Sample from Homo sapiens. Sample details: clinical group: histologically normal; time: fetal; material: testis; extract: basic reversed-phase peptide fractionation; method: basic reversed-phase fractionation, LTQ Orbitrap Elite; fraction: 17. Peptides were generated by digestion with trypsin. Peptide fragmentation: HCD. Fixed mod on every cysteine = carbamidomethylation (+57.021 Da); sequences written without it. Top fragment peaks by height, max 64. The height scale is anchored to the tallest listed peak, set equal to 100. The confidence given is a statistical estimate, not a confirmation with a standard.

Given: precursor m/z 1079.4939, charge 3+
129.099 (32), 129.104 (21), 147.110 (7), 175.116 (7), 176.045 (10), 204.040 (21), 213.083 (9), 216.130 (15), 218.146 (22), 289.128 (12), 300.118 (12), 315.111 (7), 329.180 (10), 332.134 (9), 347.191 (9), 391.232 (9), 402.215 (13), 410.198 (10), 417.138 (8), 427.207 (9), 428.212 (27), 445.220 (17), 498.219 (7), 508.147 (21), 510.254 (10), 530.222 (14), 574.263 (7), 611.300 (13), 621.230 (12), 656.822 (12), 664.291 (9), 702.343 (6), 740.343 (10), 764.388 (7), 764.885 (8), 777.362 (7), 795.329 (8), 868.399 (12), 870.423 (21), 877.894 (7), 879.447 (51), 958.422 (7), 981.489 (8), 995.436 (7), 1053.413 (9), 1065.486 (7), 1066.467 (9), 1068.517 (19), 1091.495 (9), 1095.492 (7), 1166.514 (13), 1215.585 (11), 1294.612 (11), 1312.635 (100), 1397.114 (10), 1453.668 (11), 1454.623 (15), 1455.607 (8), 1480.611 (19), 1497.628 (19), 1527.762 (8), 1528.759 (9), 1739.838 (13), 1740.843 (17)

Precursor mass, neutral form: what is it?
The calculation (m/z − 1.00728) × 3 returns 3235.460 Da.

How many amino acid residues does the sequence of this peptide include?
27 residues.

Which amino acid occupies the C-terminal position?
K = lysine.

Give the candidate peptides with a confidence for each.
1. [Carbamyl]-CKLEEMGFKDTDPDSKPFSLQETYEAK: almost certain, 99%

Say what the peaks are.
a1+ = 176.05, b1+ = 204.04, y2+ = 218.15, int PDS = 300.12, b2-NH3+ = 315.11, y3-H2O+ = 329.18, b2+ = 332.13, y3+ = 347.19, b3-H2O+ = 427.21, int PDSK = 428.21, b3+ = 445.22, y4+ = 510.25, b4+ = 574.26, y5+ = 611.30, y11++ = 656.82, int PFSLQE = 702.34, y6+ = 740.34, y13++ = 764.39, y13++ isotope = 764.89, y7+ = 868.40, y15++ = 870.42, y8+ = 981.49, y9+ = 1068.52, y10+ = 1215.59, y11+ = 1312.64, b12-NH3+ = 1480.61, b12+ = 1497.63, y13+ = 1527.76, y13+ isotope = 1528.76, y15+ = 1739.84, y15+ isotope = 1740.84

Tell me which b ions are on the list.
b1, b2, b3, b4 and b12.

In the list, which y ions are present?
y2, y3, y4, y5, y6, y7, y8, y9, y10, y11, y13 and y15.

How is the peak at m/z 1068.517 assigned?
mz=1068.517; ion=y9+; description=the last 9 residues (SLQETYEAK), charge 1+

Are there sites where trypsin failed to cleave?
Total missed: 2 (after K2 and K9).